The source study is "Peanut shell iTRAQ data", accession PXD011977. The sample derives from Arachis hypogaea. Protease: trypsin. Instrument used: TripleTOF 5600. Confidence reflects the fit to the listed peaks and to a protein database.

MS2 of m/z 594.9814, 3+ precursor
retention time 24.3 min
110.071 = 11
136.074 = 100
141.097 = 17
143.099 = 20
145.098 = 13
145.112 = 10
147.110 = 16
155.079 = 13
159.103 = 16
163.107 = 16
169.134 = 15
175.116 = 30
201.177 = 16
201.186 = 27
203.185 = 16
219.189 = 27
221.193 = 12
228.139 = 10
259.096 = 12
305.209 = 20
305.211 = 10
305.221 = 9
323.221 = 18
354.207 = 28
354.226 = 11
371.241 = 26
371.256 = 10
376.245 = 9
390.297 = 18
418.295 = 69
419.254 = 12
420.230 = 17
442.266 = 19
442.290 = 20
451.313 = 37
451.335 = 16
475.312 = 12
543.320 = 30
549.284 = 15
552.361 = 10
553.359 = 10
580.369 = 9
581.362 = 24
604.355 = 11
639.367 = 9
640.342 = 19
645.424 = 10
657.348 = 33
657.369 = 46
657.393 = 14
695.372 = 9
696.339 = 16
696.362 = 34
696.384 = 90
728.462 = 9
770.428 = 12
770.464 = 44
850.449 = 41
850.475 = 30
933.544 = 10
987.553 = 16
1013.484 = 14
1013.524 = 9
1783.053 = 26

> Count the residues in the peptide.
13 residues long.

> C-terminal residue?
R, that is, arginine.

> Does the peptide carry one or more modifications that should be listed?
Affirmative: an iTRAQ 8-plex tag on the N-terminus.

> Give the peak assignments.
{"175.116": "y1 +R", "371.241": "y3 +PV", "543.320": "y5 +TA", "657.369": "y6 +N", "770.464": "y7 +L", "418.295": "b1 +[iTRAQ8plex]-L", "581.362": "b2 +Y", "696.384": "b3 +D", "850.449": "b5 +PG", "1013.524": "b6 +Y", "354.207": "y3-NH3", "639.367": "y6-H2O", "640.342": "y6-NH3", "390.297": "a1", "553.359": "a2", "136.074": "imm(Y)", "305.211": "cleaved tag"}

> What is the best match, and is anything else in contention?
[iTRAQ8plex]-LYDPGYLNTAPVR
Match confidence: near certain
Not ruled out: -